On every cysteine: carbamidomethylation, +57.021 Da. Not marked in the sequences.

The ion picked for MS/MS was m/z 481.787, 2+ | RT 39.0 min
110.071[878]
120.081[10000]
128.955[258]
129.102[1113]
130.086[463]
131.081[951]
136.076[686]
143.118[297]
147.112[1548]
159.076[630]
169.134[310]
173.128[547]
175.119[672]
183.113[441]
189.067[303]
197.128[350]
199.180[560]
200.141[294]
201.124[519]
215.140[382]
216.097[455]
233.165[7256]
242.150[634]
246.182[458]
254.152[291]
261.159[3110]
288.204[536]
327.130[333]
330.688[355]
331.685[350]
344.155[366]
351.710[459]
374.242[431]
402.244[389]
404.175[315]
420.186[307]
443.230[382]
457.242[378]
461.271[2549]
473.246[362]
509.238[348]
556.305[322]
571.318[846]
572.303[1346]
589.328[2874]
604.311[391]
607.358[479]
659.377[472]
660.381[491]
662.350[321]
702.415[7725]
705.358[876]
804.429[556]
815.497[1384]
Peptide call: FLIQSQVK
Confidence: confident
Molecular formula: C45H75N11O12
Share of listed intensity explained: 73%
Bond coverage: 7 of 7
Protein: Cytosolic phospholipase A2 delta (PLA2G4D, Q86XP0)
Matched peaks:
110.071[878] = n/a
120.081[10000] = immonium F
128.955[258] = n/a
129.102[1113] = y1-H2O
130.086[463] = y1-NH3
131.081[951] = n/a
136.076[686] = n/a
143.118[297] = n/a
147.112[1548] = y1
159.076[630] = n/a
169.134[310] = n/a
173.128[547] = n/a
175.119[672] = n/a
183.113[441] = n/a
189.067[303] = n/a
197.128[350] = n/a
199.180[560] = n/a
200.141[294] = n/a
201.124[519] = n/a
215.140[382] = n/a
216.097[455] = int QS
233.165[7256] = a2
242.150[634] = int IQ
246.182[458] = y2
254.152[291] = n/a
261.159[3110] = b2
288.204[536] = n/a
327.130[333] = n/a
330.688[355] = n/a
331.685[350] = n/a
344.155[366] = int QSQ
351.710[459] = y6²⁺
374.242[431] = b3
402.244[389] = n/a
404.175[315] = n/a
420.186[307] = n/a
443.230[382] = n/a
457.242[378] = int IQSQ
461.271[2549] = y4
473.246[362] = n/a
509.238[348] = n/a
556.305[322] = n/a
571.318[846] = b5-H2O
572.303[1346] = b5-NH3
589.328[2874] = b5
604.311[391] = n/a
607.358[479] = n/a
659.377[472] = n/a
660.381[491] = n/a
662.350[321] = n/a
702.415[7725] = y6
705.358[876] = n/a
804.429[556] = n/a
815.497[1384] = y7

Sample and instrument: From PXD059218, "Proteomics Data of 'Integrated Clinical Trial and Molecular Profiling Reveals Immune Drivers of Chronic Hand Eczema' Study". Sample origin: Homo sapiens. Experimental condition: material: skin. The proteins had been digested by trypsin. Note that the data were acquired on Orbitrap Exploris 480 with HCD fragmentation.